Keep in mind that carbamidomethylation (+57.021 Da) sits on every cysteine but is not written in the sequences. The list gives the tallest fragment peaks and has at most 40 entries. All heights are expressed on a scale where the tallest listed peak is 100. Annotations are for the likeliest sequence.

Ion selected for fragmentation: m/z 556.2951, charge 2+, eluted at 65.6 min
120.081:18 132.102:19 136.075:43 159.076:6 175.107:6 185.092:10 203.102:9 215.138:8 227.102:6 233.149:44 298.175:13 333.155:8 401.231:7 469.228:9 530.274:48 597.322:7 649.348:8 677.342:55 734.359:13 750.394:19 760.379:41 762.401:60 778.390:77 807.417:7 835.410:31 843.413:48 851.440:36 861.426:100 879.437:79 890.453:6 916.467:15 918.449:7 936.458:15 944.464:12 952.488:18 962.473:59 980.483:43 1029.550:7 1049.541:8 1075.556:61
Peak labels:
ion	m/z
y1	132.102
y2	233.149
b3	401.231
b4	530.274
b5	677.342
b6	778.390
b7	879.437
b8	980.483
y2-H2O	215.138
b6-H2O	760.379
b7-H2O	861.426
b8-H2O	962.473
a5	649.348
a6	750.394
a7	851.440
a8	952.488
internal-TT-CO	175.107
internal-TT-H2O	185.092
internal-TT	203.102
immonium F	120.081
Suggested sequence: RIMEFTTTL (prob. 99%)
PTMs: none
Calculated mass: 1110.5743 Da
Backbone bonds with an ion: 6 of 8
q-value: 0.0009
Protein match: DNA-dependent protein kinase catalytic subunit (PRKDC, P78527)
Protein positions: 1340-1348
Measured neutral mass: 1110.576 Da
Stretches of unproven order: R1-M3

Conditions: Conditions of this sample: organism: Homo sapiens infected with Mycobacterium bovis BCG; strain: THP-1; material: macrophage-like cells (PMA-differentiated); treatment: infection with BCG-GFP; extract: HLA class I-bound peptides (W6/32 immunoprecipitation); fraction: pooled odd HPLC fractions. The peptides went into the measurement without being digested by a protease. The mass spectrometer was Orbitrap Fusion Lumos.